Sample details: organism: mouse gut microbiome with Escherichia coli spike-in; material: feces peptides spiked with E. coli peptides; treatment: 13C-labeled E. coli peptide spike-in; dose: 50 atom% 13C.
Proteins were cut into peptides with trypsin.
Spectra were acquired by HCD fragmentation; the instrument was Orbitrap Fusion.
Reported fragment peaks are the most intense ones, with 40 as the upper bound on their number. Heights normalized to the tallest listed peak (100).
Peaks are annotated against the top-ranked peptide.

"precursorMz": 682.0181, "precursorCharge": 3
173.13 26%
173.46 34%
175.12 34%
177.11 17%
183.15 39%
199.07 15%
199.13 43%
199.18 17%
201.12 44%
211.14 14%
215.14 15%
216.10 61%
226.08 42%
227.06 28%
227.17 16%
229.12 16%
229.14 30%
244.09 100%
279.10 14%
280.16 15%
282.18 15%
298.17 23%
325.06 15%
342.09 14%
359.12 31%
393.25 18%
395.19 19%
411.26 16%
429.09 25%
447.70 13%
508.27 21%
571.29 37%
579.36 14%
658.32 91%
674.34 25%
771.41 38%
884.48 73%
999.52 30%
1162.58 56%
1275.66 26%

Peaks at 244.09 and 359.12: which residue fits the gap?
They sit 115.03 apart, and that matches aspartate (D) (residue mass 115.03).

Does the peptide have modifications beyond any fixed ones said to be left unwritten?
No reportable modification.

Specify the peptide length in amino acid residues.
18 residues long.

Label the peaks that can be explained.
y1	175.12
y5	571.29
y6	658.32
y7	771.41
y8	884.48
y9	999.52
y10	1162.58
y11	1275.66
b2	244.09
b3	359.12
b2-H2O	226.08
b2-NH3	227.06
b3-NH3	342.09
a2	216.10
int. LS-CO	173.13
int. PL-CO	183.15
int. II-CO	199.18
int. LS	201.12
int. PL	211.14
int. II	227.17
int. DL	229.12
int. YD	279.10
int. PLS-H2O	280.16
int. PLS	298.17
int. PLSI	411.26

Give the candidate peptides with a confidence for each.
1. NEDPLSIIYDLLSGTTHR (confidence 99%)

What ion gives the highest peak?
The peak at m/z 244.09 belongs to b2, i.e. the first 2 residues (NE), charge 1+.

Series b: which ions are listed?
b2 and b3.

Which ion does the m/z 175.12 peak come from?
For m/z 175.12, the assignment is y1: the last residue (R), charge 1+.